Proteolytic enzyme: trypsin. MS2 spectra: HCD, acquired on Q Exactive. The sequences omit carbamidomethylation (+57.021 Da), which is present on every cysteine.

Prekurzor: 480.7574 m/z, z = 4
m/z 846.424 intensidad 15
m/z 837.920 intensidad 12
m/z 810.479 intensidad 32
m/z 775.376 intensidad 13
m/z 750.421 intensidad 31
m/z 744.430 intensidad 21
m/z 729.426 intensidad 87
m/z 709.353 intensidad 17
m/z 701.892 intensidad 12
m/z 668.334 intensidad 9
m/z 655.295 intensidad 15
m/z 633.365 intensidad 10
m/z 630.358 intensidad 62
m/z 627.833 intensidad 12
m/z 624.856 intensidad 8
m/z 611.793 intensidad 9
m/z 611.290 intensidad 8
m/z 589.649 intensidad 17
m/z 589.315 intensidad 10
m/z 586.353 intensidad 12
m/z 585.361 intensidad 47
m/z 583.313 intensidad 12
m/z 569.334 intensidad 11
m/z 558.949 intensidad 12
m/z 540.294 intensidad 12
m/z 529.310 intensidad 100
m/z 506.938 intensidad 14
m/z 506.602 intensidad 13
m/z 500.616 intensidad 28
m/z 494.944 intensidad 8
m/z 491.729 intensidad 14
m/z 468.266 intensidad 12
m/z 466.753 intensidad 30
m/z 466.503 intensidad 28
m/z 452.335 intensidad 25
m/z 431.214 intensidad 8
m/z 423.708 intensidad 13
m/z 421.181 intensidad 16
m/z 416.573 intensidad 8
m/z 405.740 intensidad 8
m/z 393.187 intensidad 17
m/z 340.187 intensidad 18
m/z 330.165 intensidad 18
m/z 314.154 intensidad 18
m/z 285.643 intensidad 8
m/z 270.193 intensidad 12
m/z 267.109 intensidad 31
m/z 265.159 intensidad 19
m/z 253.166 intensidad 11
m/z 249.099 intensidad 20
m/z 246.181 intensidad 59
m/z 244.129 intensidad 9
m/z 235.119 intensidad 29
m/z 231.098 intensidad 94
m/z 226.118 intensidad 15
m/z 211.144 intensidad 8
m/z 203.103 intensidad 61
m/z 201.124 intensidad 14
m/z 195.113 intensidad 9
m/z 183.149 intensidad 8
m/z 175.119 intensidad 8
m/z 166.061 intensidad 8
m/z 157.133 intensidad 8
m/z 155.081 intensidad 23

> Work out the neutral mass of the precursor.
It comes to 1919.000 Da, via (m/z − 1.00728) × 4.

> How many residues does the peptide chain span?
The peptide is 17 residues long.

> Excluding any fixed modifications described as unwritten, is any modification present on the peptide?
Negative.

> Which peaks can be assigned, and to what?
m/z 246.181: y2 +VK
m/z 585.361: y5 +PLE
m/z 810.479: y7 +PQ
m/z 405.740: y7++
m/z 569.334: y10++ +AQK
m/z 633.365: y11++ +Q
m/z 701.892: y12++ +H
m/z 468.266: y12+++
m/z 750.421: y13++ +P
m/z 500.616: y13+++
m/z 589.315: y15+++ +EH
m/z 466.503: y16++++ +P
m/z 155.081: b2 +GP
m/z 421.181: b4 +EH
m/z 655.295: b6 +PH
m/z 491.729: b9++ +QAQ
m/z 668.334: b12++ +KPQ
m/z 837.920: b15++ +PLE
m/z 558.949: b15+++
m/z 624.856: y11-NH3++
m/z 393.187: a4
m/z 340.187: internal PLE
m/z 466.753: y16++++ isotope
m/z 589.649: y15+++ isotope

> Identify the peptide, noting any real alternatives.
1. GPEHPHQAQKPQPLEVK - 99%